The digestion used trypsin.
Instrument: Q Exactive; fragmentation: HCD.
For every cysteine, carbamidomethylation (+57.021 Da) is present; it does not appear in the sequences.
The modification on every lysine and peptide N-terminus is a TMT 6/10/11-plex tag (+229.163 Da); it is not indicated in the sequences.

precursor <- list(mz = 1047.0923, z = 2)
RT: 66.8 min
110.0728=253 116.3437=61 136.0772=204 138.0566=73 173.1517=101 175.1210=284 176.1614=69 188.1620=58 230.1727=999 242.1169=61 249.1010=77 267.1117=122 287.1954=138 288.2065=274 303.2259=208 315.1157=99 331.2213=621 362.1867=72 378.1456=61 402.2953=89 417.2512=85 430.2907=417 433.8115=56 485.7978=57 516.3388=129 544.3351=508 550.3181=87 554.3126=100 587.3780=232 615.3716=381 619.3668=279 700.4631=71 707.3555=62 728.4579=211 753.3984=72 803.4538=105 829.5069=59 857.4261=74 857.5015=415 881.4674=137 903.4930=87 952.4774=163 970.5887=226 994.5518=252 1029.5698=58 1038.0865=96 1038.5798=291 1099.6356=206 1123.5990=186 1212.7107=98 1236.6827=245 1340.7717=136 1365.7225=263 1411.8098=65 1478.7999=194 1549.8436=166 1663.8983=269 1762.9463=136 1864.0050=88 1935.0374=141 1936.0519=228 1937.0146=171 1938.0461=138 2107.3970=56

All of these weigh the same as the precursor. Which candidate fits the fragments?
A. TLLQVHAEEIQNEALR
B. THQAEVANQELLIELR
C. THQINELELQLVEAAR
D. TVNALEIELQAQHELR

D, which is TVNALEIELQAQHELR. b and y ions with a match: 6 for A, 6 for B, 3 for C and 26 for D.

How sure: high, 99%
Marked peaks: 110.0728: imm H, 175.1210: y1, 230.1727: cleaved tag, 249.1010: int. HE-H2O, 267.1117: int. HE, 288.2065: y2, 303.2259: a1, 331.2213: b1, 402.2953: a2, 417.2512: y3, 430.2907: b2, 516.3388: a3, 544.3351: b3, 554.3126: y4, 587.3780: a4, 615.3716: b4, 700.4631: a5, 728.4579: b5, 753.3984: y6, 829.5069: a6, 857.5015: b6, 881.4674: y7, 903.4930: b14++, 970.5887: b7, 994.5518: y8, 1038.0865: prec-H2O++, 1038.5798: prec-NH3++, 1099.6356: b8, 1123.5990: y9, 1212.7107: b9, 1236.6827: y10, 1340.7717: b10, 1365.7225: y11, 1411.8098: b11, 1478.7999: y12, 1549.8436: y13, 1663.8983: y14, 1762.9463: y15